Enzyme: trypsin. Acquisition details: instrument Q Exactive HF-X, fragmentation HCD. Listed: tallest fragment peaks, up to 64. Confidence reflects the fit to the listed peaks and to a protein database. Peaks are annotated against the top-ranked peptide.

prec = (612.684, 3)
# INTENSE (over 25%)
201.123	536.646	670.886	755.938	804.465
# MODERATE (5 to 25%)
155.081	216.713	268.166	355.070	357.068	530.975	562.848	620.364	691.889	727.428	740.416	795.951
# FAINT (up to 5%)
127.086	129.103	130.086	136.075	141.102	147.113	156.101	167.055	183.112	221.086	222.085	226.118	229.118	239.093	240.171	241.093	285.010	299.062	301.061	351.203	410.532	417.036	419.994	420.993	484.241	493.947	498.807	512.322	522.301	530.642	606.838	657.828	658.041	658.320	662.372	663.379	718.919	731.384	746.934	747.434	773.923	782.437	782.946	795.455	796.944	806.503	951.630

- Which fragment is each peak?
  y1 (147.113), y9++ (512.322), y10++ (562.848), y11++ (620.364), y12++ (670.886), y13++ (727.428), y14++ (755.938), y15++ (804.465), y15+++ (536.646), b2 (229.118), b15++ (796.944), y1-H2O (129.103), y1-NH3 (130.086), y7-NH3 (806.503), y12-NH3++ (662.372), y13-NH3++ (718.919), y14-H2O++ (746.934), y15-H2O++ (795.455), y15-NH3++ (795.951), a2 (201.123), int. PG-CO (127.086), int. PG (155.081), int. IPG (268.166), int. PGLTD (484.241), y14-H2O++ 13C (747.434)

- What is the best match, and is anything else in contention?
  DIPGLTDTTVPRRLGPK
Certainty: 0.99